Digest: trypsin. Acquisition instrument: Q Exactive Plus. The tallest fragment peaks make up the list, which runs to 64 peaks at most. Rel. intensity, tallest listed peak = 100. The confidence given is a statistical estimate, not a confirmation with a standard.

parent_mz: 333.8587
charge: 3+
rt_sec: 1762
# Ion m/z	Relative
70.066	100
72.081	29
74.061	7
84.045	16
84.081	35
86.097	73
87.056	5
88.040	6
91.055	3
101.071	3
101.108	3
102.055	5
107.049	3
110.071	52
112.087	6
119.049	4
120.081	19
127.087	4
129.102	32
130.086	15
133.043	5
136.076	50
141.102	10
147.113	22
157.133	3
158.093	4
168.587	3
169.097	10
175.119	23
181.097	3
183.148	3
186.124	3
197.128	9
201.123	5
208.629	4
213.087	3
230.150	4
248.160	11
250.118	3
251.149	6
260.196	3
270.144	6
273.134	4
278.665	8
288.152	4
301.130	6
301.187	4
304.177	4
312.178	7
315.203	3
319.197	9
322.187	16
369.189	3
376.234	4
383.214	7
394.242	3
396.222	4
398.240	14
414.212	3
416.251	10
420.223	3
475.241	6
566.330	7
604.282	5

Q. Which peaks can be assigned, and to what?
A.
m/z 70.066: Imm-P
m/z 86.097: Imm-L/I
m/z 110.071: Imm-H
m/z 136.076: Imm-Y
m/z 84.081: Imm-K-NH3
m/z 129.102: y1-H2O
m/z 72.081: Imm-V
m/z 147.113: y1
m/z 322.187: b3
m/z 130.086: y1-NH3
m/z 398.240: y4-H2O
m/z 248.160: y2
m/z 416.251: y4
m/z 141.102: internal PA-CO
m/z 169.097: internal PA
m/z 319.197: y3
m/z 197.128: internal VP
m/z 74.061: y1++
m/z 251.149: internal LH
m/z 301.130: internal HY
m/z 270.144: internal PAT
m/z 208.629: y4++
m/z 230.150: y2-H2O
m/z 301.187: y3-H2O
m/z 273.134: internal HY-CO
m/z 304.177: b3-H2O
m/z 157.133: a2
m/z 414.212: internal LHY
m/z 101.108: Imm-K

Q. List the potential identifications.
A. ALHYVPATK (98%)

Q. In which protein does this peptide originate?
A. Interleukin 4 induced 1 (IL4I1, A0AC11BKJ6), residues 411 to 419 (shared; other genes: 1).

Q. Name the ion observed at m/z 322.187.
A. The signal at m/z 322.187 corresponds to b3, namely the first 3 residues (ALH), charge 1+.

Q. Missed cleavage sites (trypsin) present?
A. No, none.